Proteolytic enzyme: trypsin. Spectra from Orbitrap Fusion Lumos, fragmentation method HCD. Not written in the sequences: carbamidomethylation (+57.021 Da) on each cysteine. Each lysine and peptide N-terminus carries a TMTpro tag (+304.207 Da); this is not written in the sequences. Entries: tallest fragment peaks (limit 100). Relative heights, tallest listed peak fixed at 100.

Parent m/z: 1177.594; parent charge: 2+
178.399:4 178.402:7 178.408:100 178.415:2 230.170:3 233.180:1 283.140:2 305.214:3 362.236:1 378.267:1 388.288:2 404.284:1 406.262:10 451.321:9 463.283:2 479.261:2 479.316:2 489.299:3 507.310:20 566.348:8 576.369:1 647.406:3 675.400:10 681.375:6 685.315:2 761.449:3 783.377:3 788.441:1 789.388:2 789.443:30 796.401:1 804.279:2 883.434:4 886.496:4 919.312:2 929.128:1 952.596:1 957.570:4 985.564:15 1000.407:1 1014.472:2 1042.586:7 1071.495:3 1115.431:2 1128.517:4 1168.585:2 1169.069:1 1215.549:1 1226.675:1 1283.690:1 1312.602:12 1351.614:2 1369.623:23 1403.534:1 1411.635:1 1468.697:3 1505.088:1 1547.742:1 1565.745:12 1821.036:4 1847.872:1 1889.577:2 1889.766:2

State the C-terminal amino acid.
K (lysine).

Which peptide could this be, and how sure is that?
TTPANPVGPSGGMSDDDK [secure, 99%]

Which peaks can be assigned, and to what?
y1 451.32
y2 566.35
y3 681.38
y4 796.40
y5 883.43
y6 1014.47
y7 1071.50
y8 1128.52
y9 1215.55
y10 1312.60
y11 1369.62
y11++ 685.32
y12 1468.70
y13 1565.75
y13++ 783.38
y16 1847.87
b1 406.26
b2 507.31
b4 675.40
b5 789.44
b6 886.50
b7 985.56
b8 1042.59
b10 1226.68
b11 1283.69
y11-H2O 1351.61
y13-H2O 1547.74
b2-H2O 489.30
a1 378.27
a2 479.32
a3 576.37
a4 647.41
a5 761.45
a7 957.57
parent-H2O++ 1168.59
internal PAN 283.14
internal PANPV 479.26
whole tag 305.21

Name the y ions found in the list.
y1, y2, y3, y4, y5, y6, y7, y8, y9, y10, y11, y12, y13 and y16.